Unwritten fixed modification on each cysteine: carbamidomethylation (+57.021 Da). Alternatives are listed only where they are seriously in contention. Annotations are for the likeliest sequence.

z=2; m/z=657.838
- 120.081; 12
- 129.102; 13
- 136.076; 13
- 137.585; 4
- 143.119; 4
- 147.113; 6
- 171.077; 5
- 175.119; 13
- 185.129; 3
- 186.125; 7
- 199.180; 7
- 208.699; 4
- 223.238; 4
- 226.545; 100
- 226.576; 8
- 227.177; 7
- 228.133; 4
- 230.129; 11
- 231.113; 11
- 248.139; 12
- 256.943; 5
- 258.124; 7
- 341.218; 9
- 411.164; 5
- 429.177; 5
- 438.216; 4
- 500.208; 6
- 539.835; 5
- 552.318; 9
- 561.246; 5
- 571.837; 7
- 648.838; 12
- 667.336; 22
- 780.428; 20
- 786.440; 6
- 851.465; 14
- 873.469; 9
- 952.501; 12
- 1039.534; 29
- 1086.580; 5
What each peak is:
175.119,y1
552.318,y4
667.336,y5
780.428,y6
851.465,y7
952.501,y8
1039.534,y9
258.124,b2-H2O
248.139,a2
648.838,p-H2O 2+
120.081,immonium F
136.076,immonium Y
Candidate: QFSTAIDLYTR [99%]
Elemental formula: C59H91N15O19
Theoretical neutral mass: 1313.6616 Da
Intensity explained: 39%
Protein match: Uncharacterized protein (FOMPIDRAFT_50119, S8DTY1)
Location: 13-23
Precursor neutral mass: 1313.661 Da

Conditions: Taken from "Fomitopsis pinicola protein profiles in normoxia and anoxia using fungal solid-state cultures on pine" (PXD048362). This one is from Fomitopsis pinicola. The proteins were cleaved with trypsin. The instrument in this experiment was Orbitrap Exploris 480.